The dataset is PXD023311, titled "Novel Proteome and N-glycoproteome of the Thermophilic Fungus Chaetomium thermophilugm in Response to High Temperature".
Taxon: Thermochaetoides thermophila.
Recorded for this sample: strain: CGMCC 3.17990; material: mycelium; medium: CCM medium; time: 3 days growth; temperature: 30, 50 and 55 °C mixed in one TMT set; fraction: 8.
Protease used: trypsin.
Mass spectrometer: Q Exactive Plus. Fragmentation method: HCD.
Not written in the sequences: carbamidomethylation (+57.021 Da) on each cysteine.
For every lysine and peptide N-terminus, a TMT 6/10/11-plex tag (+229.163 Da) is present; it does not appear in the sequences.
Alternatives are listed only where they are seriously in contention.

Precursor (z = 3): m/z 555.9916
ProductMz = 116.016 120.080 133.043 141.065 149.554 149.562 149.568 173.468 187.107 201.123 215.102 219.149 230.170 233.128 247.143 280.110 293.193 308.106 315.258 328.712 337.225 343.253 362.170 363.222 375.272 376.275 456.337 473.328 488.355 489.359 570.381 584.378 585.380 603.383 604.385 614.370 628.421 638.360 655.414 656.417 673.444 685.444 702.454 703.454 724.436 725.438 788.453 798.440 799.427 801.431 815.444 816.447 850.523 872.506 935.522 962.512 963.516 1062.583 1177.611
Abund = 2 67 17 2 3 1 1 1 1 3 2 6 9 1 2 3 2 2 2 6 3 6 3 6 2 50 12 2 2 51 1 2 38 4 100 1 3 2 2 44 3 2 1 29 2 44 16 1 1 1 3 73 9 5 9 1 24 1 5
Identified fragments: 120.080 imm. F | 133.043 imm. C(cam) | 187.107 int VD-CO | 215.102 int VD | 219.149 int FV-CO | 230.170 cleaved tag | 247.143 int FV | 280.110 int CF-CO | 308.106 int CF | 315.258 a1 | 343.253 b1 | 362.170 int FVD | 376.275 y1 | 456.337 b2 | 489.359 y2 | 585.380 b3 | 604.385 y3 | 628.421 a4 | 656.417 b4 | 685.444 y4-H2O | 703.454 y4 | 788.453 a5 | 798.440 b5-H2O | 816.447 b5 | 850.523 y5 | 935.522 a6 | 963.516 b6 | 1062.583 b7 | 1177.611 b8
Putative peptide: LLEACFVDLK (confidence 0.99)
PTMs: only the fixed ones | Calculated monoisotopic mass: 1664.9577 Da | Precursor error: -2.8 ppm | Explained intensity: 84% | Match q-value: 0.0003 | Residues whose order the peaks leave open: none